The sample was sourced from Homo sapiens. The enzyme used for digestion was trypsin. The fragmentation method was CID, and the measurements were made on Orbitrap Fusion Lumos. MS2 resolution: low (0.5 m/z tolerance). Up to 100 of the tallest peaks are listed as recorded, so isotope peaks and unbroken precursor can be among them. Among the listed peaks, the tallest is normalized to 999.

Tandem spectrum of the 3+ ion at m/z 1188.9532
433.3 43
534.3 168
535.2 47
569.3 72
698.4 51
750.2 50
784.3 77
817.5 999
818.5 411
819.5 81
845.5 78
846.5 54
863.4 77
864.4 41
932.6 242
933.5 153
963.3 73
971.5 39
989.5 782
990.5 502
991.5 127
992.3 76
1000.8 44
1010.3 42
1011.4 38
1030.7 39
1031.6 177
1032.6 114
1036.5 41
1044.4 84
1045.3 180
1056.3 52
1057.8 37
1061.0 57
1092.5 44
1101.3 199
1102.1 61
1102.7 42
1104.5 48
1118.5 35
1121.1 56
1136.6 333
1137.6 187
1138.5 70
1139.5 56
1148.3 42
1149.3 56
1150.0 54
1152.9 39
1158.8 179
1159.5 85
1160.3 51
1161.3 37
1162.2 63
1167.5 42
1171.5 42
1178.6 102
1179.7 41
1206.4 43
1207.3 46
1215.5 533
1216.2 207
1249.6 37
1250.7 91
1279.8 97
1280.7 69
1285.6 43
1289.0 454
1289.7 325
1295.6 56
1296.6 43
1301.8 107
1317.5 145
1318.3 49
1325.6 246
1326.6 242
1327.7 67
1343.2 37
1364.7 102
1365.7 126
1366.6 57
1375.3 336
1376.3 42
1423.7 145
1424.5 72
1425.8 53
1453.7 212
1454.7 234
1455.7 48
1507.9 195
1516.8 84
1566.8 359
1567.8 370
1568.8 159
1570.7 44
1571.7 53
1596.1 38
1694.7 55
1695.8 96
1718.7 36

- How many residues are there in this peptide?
  The peptide has 27 residues.

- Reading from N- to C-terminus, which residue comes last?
  K, that is, lysine.

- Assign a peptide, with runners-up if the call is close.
  1. (tmt)-ILLEM(ox)GEFFQIQDDYLDLFGDPSVTGK(tmt), 0.99

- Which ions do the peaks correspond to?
  y2 433.3
y3 534.3
y6 817.5
y7 932.6
y8 989.5
y9 1136.6
y10 1249.6
y11 1364.7
b4 698.4
b5 845.5
b7 1031.6
b8 1178.6
b9 1325.6
b10 1453.7
b15^2 1044.4
b16^2 1101.3
b17^2 1158.8
b18^2 1215.5
b19^2 1289.0
b20^2 1317.5
y8-18 971.5
b19-18^2 1279.8
b21-18^2 1365.7
b11 or b25^2 1566.8
y3 iso1 535.2
y6 iso1 818.5
b5 iso1 846.5
y7 iso1 933.5
y8 iso1 990.5
b7 iso1 1032.6
y9 iso1 1137.6
b8 iso1 1179.7
b9 iso1 1326.6
b10 iso1 1454.7

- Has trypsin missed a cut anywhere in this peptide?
  It has none.

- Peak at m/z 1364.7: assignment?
  Peak m/z 1364.7 -> y11: the last 11 residues (DLFGDPSVTGK), charge 1+.

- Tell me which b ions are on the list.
  b4, b5, b7, b8, b9, b10, b15, b16, b17, b18, b19 and b20.